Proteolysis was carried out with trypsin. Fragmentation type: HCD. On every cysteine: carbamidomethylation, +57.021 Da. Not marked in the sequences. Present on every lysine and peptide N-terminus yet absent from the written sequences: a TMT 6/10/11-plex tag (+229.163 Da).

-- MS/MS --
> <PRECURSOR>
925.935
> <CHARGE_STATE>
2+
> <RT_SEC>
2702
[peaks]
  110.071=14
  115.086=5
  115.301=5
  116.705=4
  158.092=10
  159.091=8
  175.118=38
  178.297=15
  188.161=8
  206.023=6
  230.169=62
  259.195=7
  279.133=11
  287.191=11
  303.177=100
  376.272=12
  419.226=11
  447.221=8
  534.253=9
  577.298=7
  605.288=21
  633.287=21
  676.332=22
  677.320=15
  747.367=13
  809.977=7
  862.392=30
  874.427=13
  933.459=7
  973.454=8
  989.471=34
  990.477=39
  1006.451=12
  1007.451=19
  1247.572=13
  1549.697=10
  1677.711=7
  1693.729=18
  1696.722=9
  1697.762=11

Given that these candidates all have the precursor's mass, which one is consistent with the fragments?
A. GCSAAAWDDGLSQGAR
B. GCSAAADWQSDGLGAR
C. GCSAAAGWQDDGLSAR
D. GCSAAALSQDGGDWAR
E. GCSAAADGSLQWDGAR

E. b and y ions matched in the spectrum: 9 for A, 10 for B, 8 for C, 8 for D and 12 for E.

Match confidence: 0.99
What each peak is: 158.092 is y1-NH3, 159.091 is imm. W, 175.118 is y1, 230.169 is tag ion, 259.195 is a1, 287.191 is b1, 303.177 is y3, 419.226 is a2, 447.221 is b2, 534.253 is b3, 577.298 is a4, 605.288 is b4, 676.332 is b5, 747.367 is b6, 862.392 is b7, 989.471 is y9, 990.477 is y9 isotope, 1006.451 is b9, 1247.572 is b11